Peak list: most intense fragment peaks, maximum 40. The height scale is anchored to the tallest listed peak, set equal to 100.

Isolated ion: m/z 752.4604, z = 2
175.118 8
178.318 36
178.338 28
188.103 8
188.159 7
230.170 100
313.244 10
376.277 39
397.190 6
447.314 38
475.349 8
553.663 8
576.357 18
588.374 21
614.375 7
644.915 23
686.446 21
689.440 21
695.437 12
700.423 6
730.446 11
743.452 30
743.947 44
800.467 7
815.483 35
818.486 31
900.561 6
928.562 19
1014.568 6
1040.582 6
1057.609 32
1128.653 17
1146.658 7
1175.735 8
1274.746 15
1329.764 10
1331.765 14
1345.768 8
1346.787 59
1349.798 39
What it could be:
  NTLK[TMT6plex]ELEAK[TMT6plex] [99%]
Modifications: a TMT 6/10/11-plex tag on K4 and a TMT 6/10/11-plex tag on K9 | Molecular formula: C61[13C]8H120N14[15N]2O20 | Calculated mass: 1502.9074 Da | Precursor error: -0.8 ppm | Explained intensity: 64% | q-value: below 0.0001 | Source protein: Geranylgeranyl pyrophosphate synthase (GGPS1, O95749) | Residues: 262-270 | Taxon: Homo sapiens
Explained peaks:
tag ion: 230.17
precursor-NH3 2+: 743.95
y(1): 376.28
y(2): 447.31
b(5): 815.48
b(7): 1057.61
y(5): 818.49
precursor-H2O 2+: 743.45
y(7) 2+: 644.92
y(4): 689.44
y(6) 2+: 588.37
b(4): 686.45
b(6): 928.56
y(3): 576.36
b(8): 1128.65
y(8) 2+: 695.44
y(6): 1175.74
a(2): 188.10
y(5)-H2O: 800.47
b(7)-NH3: 1040.58

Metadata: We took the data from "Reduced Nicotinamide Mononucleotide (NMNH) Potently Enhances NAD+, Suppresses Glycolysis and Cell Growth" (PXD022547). Species of origin: Homo sapiens. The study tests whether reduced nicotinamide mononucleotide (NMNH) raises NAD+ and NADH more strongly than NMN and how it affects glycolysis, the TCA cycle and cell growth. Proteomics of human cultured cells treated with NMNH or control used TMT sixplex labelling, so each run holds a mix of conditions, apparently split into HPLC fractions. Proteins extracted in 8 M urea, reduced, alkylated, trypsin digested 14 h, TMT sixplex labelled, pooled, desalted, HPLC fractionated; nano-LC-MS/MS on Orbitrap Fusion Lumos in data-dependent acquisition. Sample conditions: material: cultured cells. Digestion: trypsin. Fragment spectra were generated by HCD and measured on Orbitrap Fusion Lumos.